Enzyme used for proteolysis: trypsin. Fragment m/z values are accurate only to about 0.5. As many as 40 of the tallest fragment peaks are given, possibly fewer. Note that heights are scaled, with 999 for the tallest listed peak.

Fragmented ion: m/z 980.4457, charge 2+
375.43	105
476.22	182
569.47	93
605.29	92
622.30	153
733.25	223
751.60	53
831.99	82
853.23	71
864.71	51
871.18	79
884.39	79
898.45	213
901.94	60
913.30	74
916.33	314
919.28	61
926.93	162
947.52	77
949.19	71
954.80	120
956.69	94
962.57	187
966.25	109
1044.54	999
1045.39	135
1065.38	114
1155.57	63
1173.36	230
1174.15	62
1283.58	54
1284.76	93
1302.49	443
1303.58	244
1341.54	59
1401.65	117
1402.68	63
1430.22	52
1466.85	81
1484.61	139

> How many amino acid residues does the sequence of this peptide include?
The peptide has 18 residues.

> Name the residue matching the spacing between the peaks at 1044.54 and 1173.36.
The residue matching the gap of 128.82 is glutamate (E), residue mass 129.04.

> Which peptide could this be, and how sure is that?
EAAGETVEEPDVQEPGFR
Confidence in the match: secure

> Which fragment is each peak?
476.22 (y4), 605.29 (y5), 733.25 (y6), 898.45 (b9-H2O), 916.33 (b9), 947.52 (y8), 1044.54 (y9), 1045.39 (y9 13C), 1155.57 (y10-H2O), 1173.36 (y10), 1302.49 (y11), 1303.58 (y11 13C), 1401.65 (y12), 1402.68 (y12 13C), 1484.61 (b14)

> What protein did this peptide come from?
carbonic anhydrase (M408DRAFT_327270, A0A0C3BIB2), residues 208 to 225.

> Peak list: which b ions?
b9 and b14.